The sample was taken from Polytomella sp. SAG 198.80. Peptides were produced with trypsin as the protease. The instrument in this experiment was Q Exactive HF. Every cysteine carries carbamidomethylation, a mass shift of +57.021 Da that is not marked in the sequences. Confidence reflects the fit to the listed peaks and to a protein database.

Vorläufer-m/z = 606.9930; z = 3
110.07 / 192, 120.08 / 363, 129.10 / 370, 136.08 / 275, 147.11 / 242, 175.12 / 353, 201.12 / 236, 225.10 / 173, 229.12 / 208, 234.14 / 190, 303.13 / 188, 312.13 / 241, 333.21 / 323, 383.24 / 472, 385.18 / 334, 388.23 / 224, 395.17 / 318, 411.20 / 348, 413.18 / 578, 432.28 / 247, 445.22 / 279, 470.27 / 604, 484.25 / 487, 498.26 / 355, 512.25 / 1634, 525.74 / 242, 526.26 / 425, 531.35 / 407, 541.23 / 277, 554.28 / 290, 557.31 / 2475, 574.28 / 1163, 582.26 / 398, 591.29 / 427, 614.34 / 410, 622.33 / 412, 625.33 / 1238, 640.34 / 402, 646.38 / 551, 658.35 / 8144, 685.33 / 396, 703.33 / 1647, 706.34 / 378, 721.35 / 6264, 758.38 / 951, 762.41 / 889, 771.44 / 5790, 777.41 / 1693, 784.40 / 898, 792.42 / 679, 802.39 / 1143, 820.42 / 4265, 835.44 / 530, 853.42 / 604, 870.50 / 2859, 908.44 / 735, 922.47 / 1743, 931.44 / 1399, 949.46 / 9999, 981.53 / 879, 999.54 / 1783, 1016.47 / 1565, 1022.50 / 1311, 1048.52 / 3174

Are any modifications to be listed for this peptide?
No, none.

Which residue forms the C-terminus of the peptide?
The residue is lysine (K).

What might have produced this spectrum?
KTNTEFVEVITSSHVK, probability 0.99

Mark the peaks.
110.07 imm H, 120.08 imm F, 129.10 y1-H2O, 147.11 y1, 201.12 int VE-CO, 225.10 int SH, 229.12 int VE, 312.13 int SSH, 383.24 y3, 411.20 int SSHV, 413.18 int TSSH, 470.27 y4, 557.31 y5, 574.28 b5, 614.34 y11-H2O++, 640.34 y6-H2O, 658.35 y6, 703.33 b6-H2O, 721.35 b6, 771.44 y7, 820.42 b7, 870.50 y8, 931.44 b8-H2O, 949.46 b8, 981.53 y9-H2O, 999.54 y9, 1048.52 b9

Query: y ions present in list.
y1, y3, y4, y5, y6, y7, y8 and y9.

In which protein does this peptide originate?
diaminopimelate epimerase (PPAR00522_LOCUS17895, A0A7S0VFM3, Polytomella parva), residues 226 to 241.

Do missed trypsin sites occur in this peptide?
The sequence shows 1: after K1.

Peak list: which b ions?
b5, b6, b7, b8 and b9.